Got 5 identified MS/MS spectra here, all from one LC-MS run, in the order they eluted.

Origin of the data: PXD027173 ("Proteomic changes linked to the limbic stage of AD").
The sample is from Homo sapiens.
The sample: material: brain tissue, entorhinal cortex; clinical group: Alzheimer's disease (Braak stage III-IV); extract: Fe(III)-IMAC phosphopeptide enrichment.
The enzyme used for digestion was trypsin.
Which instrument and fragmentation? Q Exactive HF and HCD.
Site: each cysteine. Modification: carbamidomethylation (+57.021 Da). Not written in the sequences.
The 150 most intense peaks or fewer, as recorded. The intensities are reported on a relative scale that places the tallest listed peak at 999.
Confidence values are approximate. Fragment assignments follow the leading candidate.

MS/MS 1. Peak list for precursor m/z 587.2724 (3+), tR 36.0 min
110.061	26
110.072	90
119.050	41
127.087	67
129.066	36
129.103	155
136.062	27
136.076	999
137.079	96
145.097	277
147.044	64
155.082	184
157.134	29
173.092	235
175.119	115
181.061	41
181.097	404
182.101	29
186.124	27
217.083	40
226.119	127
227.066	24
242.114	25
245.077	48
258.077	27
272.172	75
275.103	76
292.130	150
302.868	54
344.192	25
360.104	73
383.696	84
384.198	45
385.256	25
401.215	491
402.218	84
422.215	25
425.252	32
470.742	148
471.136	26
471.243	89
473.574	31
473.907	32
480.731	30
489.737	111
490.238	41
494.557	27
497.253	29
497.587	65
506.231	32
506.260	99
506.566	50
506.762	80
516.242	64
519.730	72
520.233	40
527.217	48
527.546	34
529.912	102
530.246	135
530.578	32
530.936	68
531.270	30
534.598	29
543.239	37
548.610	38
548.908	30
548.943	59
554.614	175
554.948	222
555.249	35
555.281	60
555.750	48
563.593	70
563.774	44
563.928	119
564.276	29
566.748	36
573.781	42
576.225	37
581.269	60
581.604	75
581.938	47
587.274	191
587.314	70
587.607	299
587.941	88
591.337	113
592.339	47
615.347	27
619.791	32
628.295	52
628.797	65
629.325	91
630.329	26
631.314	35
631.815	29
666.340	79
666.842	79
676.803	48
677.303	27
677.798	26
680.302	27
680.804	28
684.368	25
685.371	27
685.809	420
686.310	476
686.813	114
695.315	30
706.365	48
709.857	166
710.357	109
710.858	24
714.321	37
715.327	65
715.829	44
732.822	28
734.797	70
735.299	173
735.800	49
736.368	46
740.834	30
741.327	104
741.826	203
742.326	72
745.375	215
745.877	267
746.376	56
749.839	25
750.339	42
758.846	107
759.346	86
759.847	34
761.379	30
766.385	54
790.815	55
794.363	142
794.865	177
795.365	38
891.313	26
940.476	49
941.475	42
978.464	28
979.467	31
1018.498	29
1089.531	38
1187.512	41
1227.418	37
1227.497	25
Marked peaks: 110.072: imm. H, 145.097: a_2, 155.082: b_2-H2O, 173.092: b_2, 175.119: y_1, 226.119: b_3-H2O, 344.192: ASGK internal, 383.696: y_6++, 384.198: y_6++ M+1, 401.215: y_3, 402.218: y_3 M+1, 480.731: y_8-H2O++, 489.737: y_8++, 490.238: y_8++ M+1, 506.231: y_13+++, 506.566: y_13+++ M+1, 516.242: y_4, 529.912: y_14+++, 530.246: y_14+++ M+1, 530.578: y_14+++ M+2, 554.614: prec-H3PO4+++, 554.948: prec-H3PO4+++ M+1, 555.281: prec-H3PO4+++ M+2, 563.593: y_15+++, 563.928: y_15+++ M+1, 573.781: y_10-H3PO4++, 581.269: prec-H2O+++, 581.604: prec-H2O+++ M+1, 581.938: prec-H2O+++ M+2, 587.274: prec+++, 587.607: prec+++ M+1, 587.941: prec+++ M+2, 615.347: b_7, 629.325: y_5, 630.329: y_5 M+1, 631.314: b_13-H3PO4++, 631.815: b_13-H3PO4++ M+1, 666.340: y_12-H3PO4++, 666.842: y_12-H3PO4++ M+1, 680.302: b_13++, 680.804: b_13++ M+1, 684.368: b_8-H3PO4, 709.857: y_13-H3PO4++, 710.357: y_13-H3PO4++ M+1, 710.858: y_13-H3PO4++ M+2, 715.327: y_12++, 715.829: y_12++ M+1, 745.375: y_14-H3PO4++, 745.877: y_14-H3PO4++ M+1, 746.376: y_14-H3PO4++ M+2, 749.839: y_13-H2O++, 750.339: y_13-H2O++ M+1, 758.846: y_13++, 759.346: y_13++ M+1, 759.847: y_13++ M+2, 766.385: y_6, 794.363: y_14++, 794.865: y_14++ M+1, 795.365: y_14++ M+2, 978.464: y_8, 979.467: y_8 M+1, 1227.497: y_10-NH3
Top hit: ATASGKVS(+79.97)PDHLDPER
Estimated confidence: 0.99
Not ruled out: n/a

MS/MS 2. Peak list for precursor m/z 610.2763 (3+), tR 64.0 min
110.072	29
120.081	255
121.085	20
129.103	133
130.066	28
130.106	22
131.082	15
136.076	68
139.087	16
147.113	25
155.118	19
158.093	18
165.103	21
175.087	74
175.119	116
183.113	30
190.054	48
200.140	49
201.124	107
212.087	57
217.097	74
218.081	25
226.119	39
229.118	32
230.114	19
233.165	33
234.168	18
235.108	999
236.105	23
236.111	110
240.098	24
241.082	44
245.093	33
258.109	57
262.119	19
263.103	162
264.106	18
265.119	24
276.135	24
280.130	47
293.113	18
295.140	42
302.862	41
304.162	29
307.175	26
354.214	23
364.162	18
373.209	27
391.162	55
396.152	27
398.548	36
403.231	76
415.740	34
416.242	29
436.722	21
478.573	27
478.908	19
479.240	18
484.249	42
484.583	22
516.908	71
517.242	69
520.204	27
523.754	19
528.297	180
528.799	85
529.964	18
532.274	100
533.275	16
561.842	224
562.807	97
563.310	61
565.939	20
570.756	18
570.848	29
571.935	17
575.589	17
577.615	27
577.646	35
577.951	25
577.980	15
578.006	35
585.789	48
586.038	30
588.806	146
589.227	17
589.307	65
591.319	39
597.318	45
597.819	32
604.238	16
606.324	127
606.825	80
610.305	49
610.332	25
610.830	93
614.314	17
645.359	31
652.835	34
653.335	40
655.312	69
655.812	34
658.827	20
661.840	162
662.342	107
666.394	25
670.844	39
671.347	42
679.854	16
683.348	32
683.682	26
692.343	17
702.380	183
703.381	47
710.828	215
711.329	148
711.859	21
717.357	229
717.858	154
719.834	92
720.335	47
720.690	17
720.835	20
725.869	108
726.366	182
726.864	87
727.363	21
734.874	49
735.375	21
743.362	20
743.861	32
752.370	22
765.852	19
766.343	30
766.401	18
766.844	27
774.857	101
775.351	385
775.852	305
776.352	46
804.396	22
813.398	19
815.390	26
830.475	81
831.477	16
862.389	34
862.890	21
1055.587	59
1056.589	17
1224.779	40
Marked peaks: 120.081: imm. F, 121.085: imm. F M+1, 158.093: y_1-NH3, 175.119: y_1, 201.124: EV-CO internal, 226.119: PQ internal, 229.118: EV internal, 230.114: QE-CO internal, 235.108: a_2, 236.111: a_2 M+1, 240.098: QE-H2O internal, 245.093: b_2-H2O, 258.109: QE internal, 263.103: b_2, 264.106: b_2 M+1, 276.135: FQ internal, 304.162: y_2, 354.214: PQK internal, 391.162: b_3, 403.231: y_3, 415.740: y_7++, 416.242: y_7++ M+1, 520.204: b_4, 528.297: y_9++, 528.799: y_9++ M+1, 532.274: y_4, 533.275: y_4 M+1, 562.807: y_10-H3PO4++, 563.310: y_10-H3PO4++ M+1, 571.935: y_14+++, 577.615: prec-H3PO4+++, 577.951: prec-H3PO4+++ M+1, 589.227: b_5-H2O, 606.324: y_11-H3PO4++, 606.825: y_11-H3PO4++ M+1, 645.359: y_5, 655.312: y_11++, 655.812: y_11++ M+1, 670.844: y_12-H3PO4++, 671.347: y_12-H3PO4++ M+1, 702.380: y_6, 703.381: y_6 M+1, 710.828: y_12-H2O++, 711.329: y_12-H2O++ M+1, 719.834: y_12++, 720.335: y_12++ M+1, 720.835: y_12++ M+2, 734.874: y_13-H3PO4++, 735.375: y_13-H3PO4++ M+1, 774.857: y_13-H2O++, 775.351: y_13-NH3++, 775.852: y_13-NH3++ M+1, 776.352: y_13-NH3++ M+2, 830.475: y_7, 831.477: y_7 M+1, 1055.587: y_9, 1056.589: y_9 M+1
Top hit: DFQESS(+79.97)PQKGLEVER
Estimated confidence: 0.98
Not ruled out: n/a

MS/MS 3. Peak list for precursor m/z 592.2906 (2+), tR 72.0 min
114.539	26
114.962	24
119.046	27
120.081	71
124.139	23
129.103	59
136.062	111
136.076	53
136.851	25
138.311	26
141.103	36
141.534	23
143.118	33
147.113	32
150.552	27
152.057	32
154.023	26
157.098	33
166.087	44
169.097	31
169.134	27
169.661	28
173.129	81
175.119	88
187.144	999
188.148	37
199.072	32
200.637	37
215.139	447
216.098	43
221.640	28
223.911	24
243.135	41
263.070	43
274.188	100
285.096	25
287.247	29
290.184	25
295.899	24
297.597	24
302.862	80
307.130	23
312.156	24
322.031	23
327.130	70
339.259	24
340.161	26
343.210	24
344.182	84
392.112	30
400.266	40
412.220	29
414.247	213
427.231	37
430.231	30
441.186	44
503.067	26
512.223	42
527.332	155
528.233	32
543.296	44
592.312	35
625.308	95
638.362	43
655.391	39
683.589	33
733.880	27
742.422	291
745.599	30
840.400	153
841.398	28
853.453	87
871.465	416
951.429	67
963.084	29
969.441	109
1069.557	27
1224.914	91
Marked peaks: 175.119: y_1, 187.144: a_2, 188.148: a_2 M+1, 215.139: b_2, 216.098: SQ internal, 243.135: LE internal, 274.188: y_2, 343.210: y_3-H3PO4, 344.182: b_3, 414.247: y_4-H3PO4, 441.186: y_3, 512.223: y_4, 527.332: y_5-H3PO4, 625.308: y_5, 655.391: y_6-H3PO4, 742.422: y_7-H3PO4, 840.400: y_7, 841.398: y_7 M+1, 871.465: y_8-H3PO4, 951.429: y_8-H2O, 969.441: y_8
Top hit: TLESQLAS(+79.97)VR
Estimated confidence: 0.99
Not ruled out: n/a

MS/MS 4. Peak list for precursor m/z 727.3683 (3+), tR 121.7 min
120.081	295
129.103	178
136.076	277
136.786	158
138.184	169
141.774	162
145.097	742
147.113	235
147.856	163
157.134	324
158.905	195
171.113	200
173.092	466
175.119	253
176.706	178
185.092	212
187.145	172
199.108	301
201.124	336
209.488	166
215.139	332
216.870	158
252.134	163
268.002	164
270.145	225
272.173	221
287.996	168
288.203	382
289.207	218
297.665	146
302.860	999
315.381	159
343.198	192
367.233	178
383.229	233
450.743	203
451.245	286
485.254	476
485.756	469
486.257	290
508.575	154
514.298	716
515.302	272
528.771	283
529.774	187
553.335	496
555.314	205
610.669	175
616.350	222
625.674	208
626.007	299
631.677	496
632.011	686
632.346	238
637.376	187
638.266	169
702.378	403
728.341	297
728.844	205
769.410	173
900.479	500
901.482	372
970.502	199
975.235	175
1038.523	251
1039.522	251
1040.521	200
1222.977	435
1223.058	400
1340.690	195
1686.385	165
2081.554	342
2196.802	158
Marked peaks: 145.097: a_2, 173.092: b_2, 175.119: y_1, 252.134: b_3-H2O, 270.145: b_3, 288.203: y_2, 343.198: TALG internal, 383.229: PTAL internal, 450.743: y_8++, 485.254: y_9-H3PO4++, 485.756: y_9-H3PO4++ M+1, 486.257: y_9-H3PO4++ M+2, 514.298: y_4, 515.302: y_4 M+1, 528.771: y_10-H3PO4++, 553.335: PTALGI internal, 555.314: b_6, 702.378: y_6, 900.479: y_8, 901.482: y_8 M+1
Top hit: TAPTALGITLSSS(+79.97)PTSTPELR
Estimated confidence: 0.95
Not ruled out: n/a

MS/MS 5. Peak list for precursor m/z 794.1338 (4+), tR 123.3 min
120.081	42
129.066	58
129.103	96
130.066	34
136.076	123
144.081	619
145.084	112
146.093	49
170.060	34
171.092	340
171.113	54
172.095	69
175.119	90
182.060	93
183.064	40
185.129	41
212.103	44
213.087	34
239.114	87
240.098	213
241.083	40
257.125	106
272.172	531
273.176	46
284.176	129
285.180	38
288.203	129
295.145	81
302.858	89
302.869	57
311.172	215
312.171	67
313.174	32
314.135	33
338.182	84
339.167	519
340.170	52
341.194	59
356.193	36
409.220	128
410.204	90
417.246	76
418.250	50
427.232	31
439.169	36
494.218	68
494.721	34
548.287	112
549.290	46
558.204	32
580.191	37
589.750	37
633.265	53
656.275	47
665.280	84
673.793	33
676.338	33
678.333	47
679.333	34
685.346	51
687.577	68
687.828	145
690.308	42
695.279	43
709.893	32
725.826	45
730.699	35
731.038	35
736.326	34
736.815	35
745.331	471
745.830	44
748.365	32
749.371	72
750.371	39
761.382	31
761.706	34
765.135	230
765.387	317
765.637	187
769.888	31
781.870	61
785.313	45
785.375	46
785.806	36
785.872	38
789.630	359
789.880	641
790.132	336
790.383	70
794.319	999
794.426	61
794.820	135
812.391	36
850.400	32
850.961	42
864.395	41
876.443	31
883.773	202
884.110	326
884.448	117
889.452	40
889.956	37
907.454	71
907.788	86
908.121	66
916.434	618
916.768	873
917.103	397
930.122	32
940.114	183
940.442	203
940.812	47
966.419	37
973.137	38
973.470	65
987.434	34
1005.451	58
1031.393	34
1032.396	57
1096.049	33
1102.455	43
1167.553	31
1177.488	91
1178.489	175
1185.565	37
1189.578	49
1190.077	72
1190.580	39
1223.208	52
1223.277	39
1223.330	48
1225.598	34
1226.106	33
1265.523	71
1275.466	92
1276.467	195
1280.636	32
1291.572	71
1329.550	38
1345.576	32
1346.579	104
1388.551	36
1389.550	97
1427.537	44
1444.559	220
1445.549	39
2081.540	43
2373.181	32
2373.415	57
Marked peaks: 136.076: imm. Y, 171.113: VA internal, 175.119: y_1, 185.129: LA internal, 239.114: b_2-H2O, 240.098: b_2-NH3, 257.125: b_2, 272.172: y_2, 273.176: y_2 M+1, 314.135: PTD internal, 338.182: b_3-H2O, 339.167: b_3-NH3, 340.170: b_3-NH3 M+1, 341.194: y_3-H3PO4, 356.193: b_3, 409.220: b_4-H2O, 410.204: b_4-NH3, 427.232: b_4, 439.169: y_3, 494.218: y_7++, 494.721: y_7++ M+1, 558.204: PTDDE internal, 633.265: y_9++, 676.338: y_11-H3PO4++, 730.699: y_18+++, 731.038: y_18+++ M+1, 781.870: y_12++, 789.630: prec-H2O++++, 789.880: prec-NH3++++, 790.132: prec-NH3++++ M+1, 790.383: prec-NH3++++ M+2, 850.400: y_21+++, 889.452: y_7-H3PO4, 916.434: y_23+++, 916.768: y_23+++ M+1, 917.103: y_23+++ M+2, 940.114: y_24+++, 940.442: y_24+++ M+1, 966.419: b_9-H2O, 973.137: y_25+++, 973.470: y_25+++ M+1, 987.434: y_7, 1102.455: y_8, 1167.553: y_9-H3PO4, 1265.523: y_9, 1280.636: y_10-H3PO4
Top hit: QQVAPTDDETGKELVLALYDYQEKS(+79.97)PR
Estimated confidence: 0.90
Not ruled out: n/a